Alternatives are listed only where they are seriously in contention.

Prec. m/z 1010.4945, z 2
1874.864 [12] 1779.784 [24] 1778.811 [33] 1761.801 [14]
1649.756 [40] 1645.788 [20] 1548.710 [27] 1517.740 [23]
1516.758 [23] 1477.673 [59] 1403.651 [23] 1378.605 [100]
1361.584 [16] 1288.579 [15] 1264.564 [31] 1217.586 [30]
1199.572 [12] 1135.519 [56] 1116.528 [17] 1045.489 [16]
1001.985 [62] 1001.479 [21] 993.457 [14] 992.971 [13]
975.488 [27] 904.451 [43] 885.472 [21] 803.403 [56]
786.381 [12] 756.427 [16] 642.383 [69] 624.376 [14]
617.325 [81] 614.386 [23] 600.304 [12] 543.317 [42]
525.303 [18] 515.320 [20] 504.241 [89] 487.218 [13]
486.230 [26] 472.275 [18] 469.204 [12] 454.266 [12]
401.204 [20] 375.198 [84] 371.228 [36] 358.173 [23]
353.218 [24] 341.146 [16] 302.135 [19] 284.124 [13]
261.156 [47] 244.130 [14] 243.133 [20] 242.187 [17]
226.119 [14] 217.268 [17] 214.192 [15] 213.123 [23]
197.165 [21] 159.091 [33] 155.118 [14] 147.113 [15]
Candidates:
1. KIETAVNEC[Carbamidomethyl]ATWLENNK (prob. 0.99)
Modified residues: carbamidomethylation on C9
Formula: C86H138N24O30S
Intensity explained: 88%
Bonds covered: 15 of 16
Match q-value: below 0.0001
Observed mass: 2018.974 Da
Identified fragments: 1378.605: y11, 504.241: y4, 375.198: y3, 617.325: y5, 642.383: b6, 1001.985: p-NH3²⁺, 1477.673: y12, 1135.519: y9, 803.403: y6, 261.156: y2, 904.451: y7, 543.317: b5, 1649.756: y14, 371.228: b3, 159.091: imm W, 1778.811: y15, 1264.564: y10, 1217.586: b11, 975.488: y8, 1548.710: y13, 486.230: y4-H2O, 353.218: b3-H2O, 1516.758: b13, 1403.651: b12, 614.386: a6, 358.173: y3-NH3, 1001.479: p-H2O²⁺, 885.472: b8, 1645.788: b14, 401.204: internal ETAV, 515.320: a5, 243.133: internal IE, 302.135: internal ETA, 525.303: b5-H2O, 472.275: b4, 1116.528: b10, 242.187: b2, 1045.489: b9, 756.427: b7, 1361.584: y11-NH3, 147.113: y1, 214.192: a2, 244.130: y2-NH3, 624.376: b6-H2O, 487.218: y4-NH3, 284.124: internal ETA-H2O, 1199.572: b11-H2O, 1874.864: y16-NH3, 600.304: y5-NH3, 454.266: b4-H2O, 786.381: y6-NH3

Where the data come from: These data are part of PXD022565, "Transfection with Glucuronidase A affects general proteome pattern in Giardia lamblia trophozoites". Organism: Giardia duodenalis assemblage B. The sample: strain: WBC6; material: trophozoites; genotype: wild type (untransfected); medium: modified TYI-S-33. The protease used was trypsin. Which instrument and fragmentation? Q Exactive HF and HCD.